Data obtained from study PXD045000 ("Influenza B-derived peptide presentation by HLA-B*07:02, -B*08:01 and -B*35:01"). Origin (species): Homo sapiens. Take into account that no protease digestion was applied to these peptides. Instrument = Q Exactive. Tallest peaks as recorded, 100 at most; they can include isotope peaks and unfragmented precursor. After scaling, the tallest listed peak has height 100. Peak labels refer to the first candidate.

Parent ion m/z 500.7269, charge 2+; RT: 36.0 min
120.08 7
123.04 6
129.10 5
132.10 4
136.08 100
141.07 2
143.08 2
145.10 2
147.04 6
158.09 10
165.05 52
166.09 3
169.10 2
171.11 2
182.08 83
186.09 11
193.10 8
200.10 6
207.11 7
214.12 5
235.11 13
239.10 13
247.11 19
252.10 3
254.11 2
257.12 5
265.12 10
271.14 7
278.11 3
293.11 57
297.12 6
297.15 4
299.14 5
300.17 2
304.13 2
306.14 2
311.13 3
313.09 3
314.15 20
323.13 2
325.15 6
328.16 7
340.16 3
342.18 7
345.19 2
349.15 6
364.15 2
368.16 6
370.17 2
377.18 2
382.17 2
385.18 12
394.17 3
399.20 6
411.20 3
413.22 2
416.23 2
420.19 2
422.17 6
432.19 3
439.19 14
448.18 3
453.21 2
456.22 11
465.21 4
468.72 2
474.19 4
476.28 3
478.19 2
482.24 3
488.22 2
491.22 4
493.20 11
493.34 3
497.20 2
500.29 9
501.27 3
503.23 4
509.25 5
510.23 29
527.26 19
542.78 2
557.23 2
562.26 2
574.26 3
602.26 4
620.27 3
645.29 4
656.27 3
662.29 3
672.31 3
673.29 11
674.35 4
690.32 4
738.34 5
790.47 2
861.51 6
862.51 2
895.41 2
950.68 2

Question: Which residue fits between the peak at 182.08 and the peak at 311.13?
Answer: The distance between the peaks is 129.05, which fits the residue mass of glutamate (E), 129.04.

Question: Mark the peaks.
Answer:
- 182.08: y1
- 311.13: y2
- 186.09: b2
- 314.15: b3
- 385.18: b4
- 456.22: b5
- 527.26: b6
- 690.32: b7
- 293.11: y2-H2O
- 297.12: b3-NH3
- 368.16: b4-NH3
- 439.19: b5-NH3
- 509.25: b6-H2O
- 510.23: b6-NH3
- 672.31: b7-H2O
- 673.29: b7-NH3
- 158.09: a2
- 143.08: int. AA
- 200.10: int. AQ
- 207.11: int. AY-CO
- 214.12: int. AAA
- 235.11: int. AY
- 271.14: int. AQA
- 306.14: int. AAY
- 342.18: int. AQAA
- 364.15: int. AYE
- 377.18: int. AAAY
- 136.08: immonium Y

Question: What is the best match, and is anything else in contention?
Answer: {"NAQAAAYEY": 0.99}

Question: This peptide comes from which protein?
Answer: COP9 signalosome complex subunit 5 (COPS5, Q92905), residues 108 to 116.

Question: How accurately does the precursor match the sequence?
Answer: Error +9.5 ppm vs. calculated m/z 500.7222.

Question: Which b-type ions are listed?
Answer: b2, b3, b4, b5, b6 and b7.

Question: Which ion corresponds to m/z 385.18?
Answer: Ion: b4. m/z: 385.18. Corresponds to the first 4 residues (NAQA), charge 1+.